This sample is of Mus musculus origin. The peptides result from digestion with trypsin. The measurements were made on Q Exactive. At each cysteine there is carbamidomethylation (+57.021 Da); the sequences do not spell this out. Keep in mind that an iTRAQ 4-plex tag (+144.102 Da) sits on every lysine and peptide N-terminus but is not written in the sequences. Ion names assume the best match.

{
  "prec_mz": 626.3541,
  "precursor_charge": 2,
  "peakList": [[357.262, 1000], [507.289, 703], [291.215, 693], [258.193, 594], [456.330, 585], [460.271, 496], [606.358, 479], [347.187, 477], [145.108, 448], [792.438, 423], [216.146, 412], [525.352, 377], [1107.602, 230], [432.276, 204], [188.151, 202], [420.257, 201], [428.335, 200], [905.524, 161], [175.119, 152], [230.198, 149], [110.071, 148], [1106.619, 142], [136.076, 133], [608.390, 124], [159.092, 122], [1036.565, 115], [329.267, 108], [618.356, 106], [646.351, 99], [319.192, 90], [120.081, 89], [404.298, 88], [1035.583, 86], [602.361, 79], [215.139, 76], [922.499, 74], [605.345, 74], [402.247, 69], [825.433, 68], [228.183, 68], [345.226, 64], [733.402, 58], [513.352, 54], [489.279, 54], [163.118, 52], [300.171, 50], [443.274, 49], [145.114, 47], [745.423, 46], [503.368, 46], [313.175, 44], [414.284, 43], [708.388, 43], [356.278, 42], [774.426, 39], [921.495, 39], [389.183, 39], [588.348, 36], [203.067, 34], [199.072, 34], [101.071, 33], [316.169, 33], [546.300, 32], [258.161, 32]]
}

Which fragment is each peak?
291.215 [y_1 +K], 420.257 [y_2 +E], 507.289 [y_3 +S], 606.358 [y_4 +V], 792.438 [y_5 +W], 905.524 [y_6 +L], 1036.565 [y_7 +M], 216.146 [b_1 +A], 347.187 [b_2 +M], 460.271 [b_3 +L], 646.351 [b_4 +W], 745.423 [b_5 +V], 402.247 [y_2-H2O], 489.279 [y_3-H2O], 588.348 [y_4-H2O], 774.426 [y_5-H2O], 188.151 [a_1], 319.192 [a_2], 432.276 [a_3], 618.356 [a_4], 300.171 [internal-LW], 159.092 [imm W], 145.108 [intact tag]

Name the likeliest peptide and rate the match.
AMLWVSEK
Match probability: 0.99
Other possibilities: none